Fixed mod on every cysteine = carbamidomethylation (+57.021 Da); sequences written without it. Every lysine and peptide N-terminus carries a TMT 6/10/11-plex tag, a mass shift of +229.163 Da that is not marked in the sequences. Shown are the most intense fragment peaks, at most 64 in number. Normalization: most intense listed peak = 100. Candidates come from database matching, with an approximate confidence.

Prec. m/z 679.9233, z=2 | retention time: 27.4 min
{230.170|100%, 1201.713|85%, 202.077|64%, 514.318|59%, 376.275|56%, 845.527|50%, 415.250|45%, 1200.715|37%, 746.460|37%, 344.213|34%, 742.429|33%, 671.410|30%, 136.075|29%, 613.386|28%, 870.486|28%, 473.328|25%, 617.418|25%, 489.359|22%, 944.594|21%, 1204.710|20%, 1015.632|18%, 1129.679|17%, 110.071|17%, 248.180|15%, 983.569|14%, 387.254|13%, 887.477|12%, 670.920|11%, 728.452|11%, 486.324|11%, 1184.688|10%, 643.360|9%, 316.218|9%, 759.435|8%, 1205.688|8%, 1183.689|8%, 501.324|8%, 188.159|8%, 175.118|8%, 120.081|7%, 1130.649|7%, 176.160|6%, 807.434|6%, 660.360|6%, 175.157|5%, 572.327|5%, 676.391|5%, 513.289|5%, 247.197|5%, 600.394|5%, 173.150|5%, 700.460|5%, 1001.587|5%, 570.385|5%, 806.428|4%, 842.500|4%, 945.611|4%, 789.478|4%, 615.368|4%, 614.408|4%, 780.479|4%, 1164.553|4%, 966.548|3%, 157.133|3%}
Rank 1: NAVVEQLK
Certainty: 99%
Chemical formula: C55[13C]8H109N13[15N]2O17
Precursor mass error: -1.1 ppm
Share of listed intensity explained: 57%
Backbone bonds with an ion: 7 of 7
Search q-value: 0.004
Observed mass: 1357.832 Da
Peptide ends: one end was not made by the enzyme
Order not fixed by the main ion series: none
Annotation: 230.170 = tag ion, 514.318 = b3, 376.275 = y1, 845.527 = y5, 415.250 = b2, 746.460 = y4, 344.213 = b1, 742.429 = b5, 671.410 = precursor-NH3++, 613.386 = b4, 870.486 = b6, 617.418 = y3, 489.359 = y2, 944.594 = y6, 1015.632 = y7, 983.569 = b7, 387.254 = a2, 670.920 = precursor-H2O++, 728.452 = y4-H2O, 486.324 = a3, 316.218 = a1, 600.394 = y3-NH3, 966.548 = b7-NH3

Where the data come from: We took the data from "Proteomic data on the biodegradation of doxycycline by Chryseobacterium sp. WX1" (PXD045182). organism=Chryseobacterium sp. P567. Recorded for this sample: strain: WX1; material: cells; time: 24 h; medium: doxycycline degradation medium. enzyme=trypsin. For these measurements the instrument was Orbitrap Exploris 480 and fragmentation was done by HCD.